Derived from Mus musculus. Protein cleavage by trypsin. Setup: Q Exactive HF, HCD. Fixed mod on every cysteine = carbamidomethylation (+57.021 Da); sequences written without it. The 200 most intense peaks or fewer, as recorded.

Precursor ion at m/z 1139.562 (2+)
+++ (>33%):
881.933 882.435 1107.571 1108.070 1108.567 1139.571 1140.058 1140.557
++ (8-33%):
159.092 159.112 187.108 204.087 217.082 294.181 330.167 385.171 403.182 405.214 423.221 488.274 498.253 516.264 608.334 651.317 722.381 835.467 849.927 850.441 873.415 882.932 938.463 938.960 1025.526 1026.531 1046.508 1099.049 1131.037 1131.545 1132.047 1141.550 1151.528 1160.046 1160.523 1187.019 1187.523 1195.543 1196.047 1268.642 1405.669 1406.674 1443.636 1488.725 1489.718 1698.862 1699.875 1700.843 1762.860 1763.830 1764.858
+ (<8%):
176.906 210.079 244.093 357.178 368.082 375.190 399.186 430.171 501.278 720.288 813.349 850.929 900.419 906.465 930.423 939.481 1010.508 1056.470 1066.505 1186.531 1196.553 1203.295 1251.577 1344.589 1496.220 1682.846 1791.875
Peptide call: SVSELPIM[+15.9949]HQDW[+3.9949]LNGKEFK, probability 85%; something unlisted, probability 15%
Monoisotopic mass: 2277.1100 Da; Bonds covered: 12 of 18; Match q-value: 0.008; Neutral mass: 2277.109 Da; Order not shown by the fragments: S1-V2, S3-E4, P6-M8, Q10-D11, G15-K16
Fragment ions:
294.181 y2
423.221 y3
608.334 y5
722.381 y6
835.467 y7
1025.526 y8
1268.642 y10
1405.669 y11
1762.860 y14
881.933 y14²⁺
938.463 y15²⁺
1046.508 y17²⁺
187.108 b2
403.182 b4
516.264 b5
1010.508 b9
1443.636 b12
1066.505 b18²⁺
405.214 y3-H2O
1251.577 y10-NH3
1488.725 y12-CH4SO
1698.862 y14-CH4SO
849.927 y14-CH4SO²⁺
873.415 y14-NH3²⁺
385.171 b4-H2O
498.253 b5-H2O
159.112 a2
1131.037 prec-NH3²⁺
217.082 internal SE
244.093 internal QD
330.167 internal SEL
159.092 imm(W)
882.435 y14²⁺ isotope
882.932 y14²⁺ 2nd isotope
938.960 y15²⁺ isotope
1026.531 y8 isotope
1131.545 prec-NH3²⁺ isotope
1132.047 prec-NH3²⁺ 2nd isotope
1406.674 y11 isotope
1489.718 y12-CH4SO isotope
1699.875 y14-CH4SO isotope